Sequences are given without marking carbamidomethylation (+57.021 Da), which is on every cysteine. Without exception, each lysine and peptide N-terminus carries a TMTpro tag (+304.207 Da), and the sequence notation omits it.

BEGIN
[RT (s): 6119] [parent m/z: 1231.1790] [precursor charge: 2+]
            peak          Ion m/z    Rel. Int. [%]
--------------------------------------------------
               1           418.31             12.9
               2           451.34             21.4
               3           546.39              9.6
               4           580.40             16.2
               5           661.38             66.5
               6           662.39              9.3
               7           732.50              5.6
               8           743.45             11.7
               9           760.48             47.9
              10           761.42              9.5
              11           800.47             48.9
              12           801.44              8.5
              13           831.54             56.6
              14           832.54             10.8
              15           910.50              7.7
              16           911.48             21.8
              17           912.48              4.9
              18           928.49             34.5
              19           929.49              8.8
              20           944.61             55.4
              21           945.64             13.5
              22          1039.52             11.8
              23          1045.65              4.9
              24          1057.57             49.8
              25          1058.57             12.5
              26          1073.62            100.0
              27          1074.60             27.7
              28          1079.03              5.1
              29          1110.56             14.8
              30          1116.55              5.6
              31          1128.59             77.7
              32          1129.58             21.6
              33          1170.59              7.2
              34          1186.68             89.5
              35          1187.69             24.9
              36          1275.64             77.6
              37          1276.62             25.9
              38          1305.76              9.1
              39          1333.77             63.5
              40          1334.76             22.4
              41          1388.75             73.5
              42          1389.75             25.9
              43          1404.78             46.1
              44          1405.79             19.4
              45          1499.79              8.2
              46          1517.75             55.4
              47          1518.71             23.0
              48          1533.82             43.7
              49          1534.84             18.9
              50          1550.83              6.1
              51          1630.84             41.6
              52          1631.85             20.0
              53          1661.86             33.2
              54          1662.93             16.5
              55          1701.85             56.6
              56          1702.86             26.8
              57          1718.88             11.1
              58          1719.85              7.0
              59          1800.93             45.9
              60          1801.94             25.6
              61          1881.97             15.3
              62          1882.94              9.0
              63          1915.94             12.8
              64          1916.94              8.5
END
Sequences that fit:
#1 IQDVALELFAEQGYEK, probability 99%
PTMs: only the fixed ones
Calculated mass: 2460.3397 Da
Share of listed intensity explained: 99%
Bonds covered: 15 of 15
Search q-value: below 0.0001
Observed mass: 2460.343 Da
Annotation: 418.31 b(1), 451.34 y(1), 546.39 b(2), 580.40 y(2), 661.38 b(3), 662.39 b(3) isotope, 732.50 a(4), 743.45 y(3) or b(4)-NH3, 760.48 b(4), 761.42 b(4) isotope, 800.47 y(4), 801.44 y(4) isotope, 831.54 b(5), 832.54 b(5) isotope, 910.50 y(5)-H2O, 911.48 y(5)-NH3, 912.48 y(5)-NH3 isotope, 928.49 y(5), 929.49 y(5) isotope, 944.61 b(6), 945.64 b(6) isotope, 1039.52 y(6)-H2O, 1045.65 a(7), 1057.57 y(6), 1058.57 y(6) isotope, 1073.62 b(7), 1074.60 b(7) isotope, 1110.56 y(7)-H2O, 1128.59 y(7), 1129.58 y(7) isotope, 1186.68 b(8), 1187.69 b(8) isotope, 1275.64 y(8), 1276.62 y(8) isotope, 1305.76 a(9), 1333.77 b(9), 1334.76 b(9) isotope, 1388.75 y(9), 1389.75 y(9) isotope, 1404.78 b(10), 1405.79 b(10) isotope, 1499.79 y(10)-H2O, 1517.75 y(10), 1518.71 y(10) isotope, 1533.82 b(11), 1534.84 b(11) isotope, 1630.84 y(11), 1631.85 y(11) isotope, 1661.86 b(12), 1662.93 b(12) isotope, 1701.85 y(12), 1702.86 y(12) isotope, 1718.88 b(13), 1719.85 b(13) isotope, 1800.93 y(13), 1801.94 y(13) isotope, 1881.97 b(14), 1882.94 b(14) isotope, 1915.94 y(14), 1916.94 y(14) isotope

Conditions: The sample under study is from Streptomyces formicae. Sample conditions: material: whole-cell biomass; medium: SFM agar; time: 5 days growth. enzyme=trypsin. The spectra come from Orbitrap Eclipse, and fragmentation was by CID. Fragment masses are of low resolution, good to about 0.5 m/z.